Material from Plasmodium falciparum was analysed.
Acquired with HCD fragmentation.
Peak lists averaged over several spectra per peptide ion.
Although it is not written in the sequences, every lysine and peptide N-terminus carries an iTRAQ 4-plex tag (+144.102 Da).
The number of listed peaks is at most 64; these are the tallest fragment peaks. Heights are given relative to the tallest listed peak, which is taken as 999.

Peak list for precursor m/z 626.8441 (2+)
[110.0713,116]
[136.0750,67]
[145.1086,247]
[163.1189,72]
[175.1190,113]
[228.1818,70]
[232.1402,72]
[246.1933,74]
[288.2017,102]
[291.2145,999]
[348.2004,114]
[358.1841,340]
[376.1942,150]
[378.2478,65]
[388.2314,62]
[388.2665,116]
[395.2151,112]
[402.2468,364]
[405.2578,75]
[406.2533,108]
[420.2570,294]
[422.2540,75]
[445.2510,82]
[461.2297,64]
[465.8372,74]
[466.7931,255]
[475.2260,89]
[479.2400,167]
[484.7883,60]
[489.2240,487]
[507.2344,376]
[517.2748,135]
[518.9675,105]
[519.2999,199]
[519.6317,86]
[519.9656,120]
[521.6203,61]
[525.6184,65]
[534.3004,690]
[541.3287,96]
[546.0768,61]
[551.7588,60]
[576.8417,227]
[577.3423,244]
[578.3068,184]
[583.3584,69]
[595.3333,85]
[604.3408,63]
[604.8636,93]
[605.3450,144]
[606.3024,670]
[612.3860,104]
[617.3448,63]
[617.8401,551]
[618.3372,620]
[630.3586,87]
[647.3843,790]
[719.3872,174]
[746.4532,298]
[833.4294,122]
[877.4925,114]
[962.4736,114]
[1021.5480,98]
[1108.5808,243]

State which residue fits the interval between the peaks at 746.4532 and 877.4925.
Measured gap 131.0393 versus residue mass 131.0405: a match to methionine (M).

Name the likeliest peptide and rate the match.
SGSMVLNEK
Confidence in the match: firm
Competing matches: none in contention

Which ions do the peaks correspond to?
  291.2145 y1
  647.3843 y4
  534.3004 y3
  606.3024 b5
  618.3372 p-18(2+) isotope
  617.8401 p-18(2+)
  489.2240 b4-18
  507.2344 b4
  402.2468 y2-18
  358.1841 b3-18
  746.4532 y5
  420.2570 y2
  145.1086 intact tag
  578.3068 a5
  719.3872 b6
  479.2400 a4
  376.1942 b3
  517.2748 y3-17
  833.4294 b7
  877.4925 y6
  348.2004 a3
  962.4736 b8
  1021.5480 y8
  630.3586 y4-17
  232.1402 b1

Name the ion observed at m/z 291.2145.
That's y1 at m/z 291.2145, in other words the last residue (K), charge 1+.

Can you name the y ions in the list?
y1, y2, y3, y4, y5, y6 and y8.

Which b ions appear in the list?
b1, b3, b4, b5, b6, b7 and b8.